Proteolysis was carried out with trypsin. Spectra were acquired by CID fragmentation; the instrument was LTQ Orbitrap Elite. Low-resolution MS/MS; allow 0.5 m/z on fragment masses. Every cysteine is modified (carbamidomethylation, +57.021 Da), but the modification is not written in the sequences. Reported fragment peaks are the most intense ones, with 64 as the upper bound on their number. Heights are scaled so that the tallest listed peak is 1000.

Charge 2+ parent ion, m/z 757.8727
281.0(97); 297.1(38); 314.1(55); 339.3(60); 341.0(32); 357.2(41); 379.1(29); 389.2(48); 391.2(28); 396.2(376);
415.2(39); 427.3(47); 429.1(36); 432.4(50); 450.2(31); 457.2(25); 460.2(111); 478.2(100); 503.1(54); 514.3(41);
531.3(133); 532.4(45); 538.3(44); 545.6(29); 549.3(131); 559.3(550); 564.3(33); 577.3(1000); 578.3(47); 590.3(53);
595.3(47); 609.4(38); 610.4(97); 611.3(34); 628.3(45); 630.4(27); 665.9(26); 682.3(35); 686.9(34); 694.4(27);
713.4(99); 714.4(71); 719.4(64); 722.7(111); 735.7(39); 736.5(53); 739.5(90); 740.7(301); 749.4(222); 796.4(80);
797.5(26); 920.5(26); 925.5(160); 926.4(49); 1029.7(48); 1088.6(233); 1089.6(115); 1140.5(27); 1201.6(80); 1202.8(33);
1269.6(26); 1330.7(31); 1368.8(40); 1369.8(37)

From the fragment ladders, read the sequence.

The uncharged mass of the precursor at m/z 757.8727 (2+) is 1513.731 Da.

y series, read from the C-terminus, starting from water plus a proton (19.018):
y ion 538.3: +519.3 = a stretch that the mass alone does not identify
y ion 595.3: +57.0 = G
y ion 682.3: +87.0 = S
y ion 796.4: +114.1 = N
y ion 925.5: +129.1 = E
y ion 1088.6: +163.1 = Y
y ion 1201.6: +113.0 = L/I
y ion 1330.7: +129.1 = E
The whole peptide (MH+) lies 184.0 above the last y ion, matching a gap (could be A + L/I, or P + S, in either order)

b ions, from the N-terminus, starting at a proton (1.007):
b ion 314.1: +313.1 = a stretch that the mass alone does not identify
b ion 427.3: +113.2 = L/I
b ion 590.3: +163.0 = Y
b ion 719.4: +129.1 = E
b ion 920.5: +201.1 = a gap (could be N + S, in either order)
b ion 1140.5: +220.0 = a gap (could be G + Y, in either order)
b ion 1269.6: +129.1 = E
b ion 1368.8: +99.2 = V
Going from the last b ion to the whole peptide (MH+ minus water): 127.9 = K/Q

Between the cleavages of b 1140.5 and y 538.3, by the precursor mass: 163.1 = Y

Sequence with mass gaps: <gap 184.0>ELYENSGYEV(K/Q). Each L may be isoleucine.

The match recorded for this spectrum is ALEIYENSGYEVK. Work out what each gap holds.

Gap 184.0 -> AL (184.121)
Total: 1513.730 Da calculated, 1513.731 Da from the precursor.

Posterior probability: 99%
Interpreted peaks:
538.3,y4
595.3,y5
682.3,y6
796.4,y7
925.5,y8
1088.6,y9
1201.6,y10
1330.7,y11
665.9,y11 2+
722.7,y12 2+
314.1,b3
427.3,b4
590.3,b5
719.4,b6
920.5,b8
1140.5,b10
1269.6,b11
1368.8,b12
357.2,y3-H2O
577.3,y5-H2O
713.4,y12-H2O 2+
797.5,y7 iso1
926.4,y8 iso1
1089.6,y9 iso1
1202.8,y10 iso1
1369.8,b12 iso1